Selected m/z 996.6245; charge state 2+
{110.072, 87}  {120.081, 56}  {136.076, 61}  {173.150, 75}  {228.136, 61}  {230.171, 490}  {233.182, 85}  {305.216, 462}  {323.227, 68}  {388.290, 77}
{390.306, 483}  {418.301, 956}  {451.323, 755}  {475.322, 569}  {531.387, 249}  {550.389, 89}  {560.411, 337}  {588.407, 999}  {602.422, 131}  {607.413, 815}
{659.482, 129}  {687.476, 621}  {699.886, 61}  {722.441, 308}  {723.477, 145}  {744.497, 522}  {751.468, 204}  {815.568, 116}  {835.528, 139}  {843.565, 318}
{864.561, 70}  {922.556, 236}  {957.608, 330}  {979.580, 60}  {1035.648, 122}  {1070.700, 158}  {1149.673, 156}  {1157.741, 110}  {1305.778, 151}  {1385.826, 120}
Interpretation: (+304.21)-LGLVGVNLSLDGVK(+304.21)
ID confidence: 0.99
PTMs: a TMTpro tag on the N-terminus and a TMTpro tag on K14; Chemical formula: C78[13C]14H160N18[15N]4O25; Intensity explained: 83%; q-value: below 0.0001; Protein match: ATP-citrate synthase (Acly, Q91V92); Residues: 69-82
Ions assigned:
{110.072, 87}(none)  {120.081, 56}(none)  {136.076, 61}(none)  {173.150, 75}(none)  {228.136, 61}(int NL)  {230.171, 490}(none)  {233.182, 85}(none)  {305.216, 462}(cleaved tag)  {323.227, 68}(none)  {388.290, 77}(none)
{390.306, 483}(a_1)  {418.301, 956}(b_1)  {451.323, 755}(y_1)  {475.322, 569}(b_2)  {531.387, 249}(none)  {550.389, 89}(y_2)  {560.411, 337}(a_3)  {588.407, 999}(b_3)  {602.422, 131}(none)  {607.413, 815}(y_3)
{659.482, 129}(a_4)  {687.476, 621}(b_4)  {699.886, 61}(none)  {722.441, 308}(y_4)  {723.477, 145}(none)  {744.497, 522}(b_5)  {751.468, 204}(none)  {815.568, 116}(a_6)  {835.528, 139}(y_5)  {843.565, 318}(b_6)
{864.561, 70}(none)  {922.556, 236}(y_6)  {957.608, 330}(b_7)  {979.580, 60}(none)  {1035.648, 122}(y_7)  {1070.700, 158}(b_8)  {1149.673, 156}(y_8)  {1157.741, 110}(b_9)  {1305.778, 151}(y_10)  {1385.826, 120}(b_11)

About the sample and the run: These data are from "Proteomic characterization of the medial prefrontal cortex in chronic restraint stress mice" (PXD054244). This sample is of Mus musculus origin. The sample: material: medial prefrontal cortex. Proteolysis: trypsin. Instrument used: Orbitrap Fusion Lumos.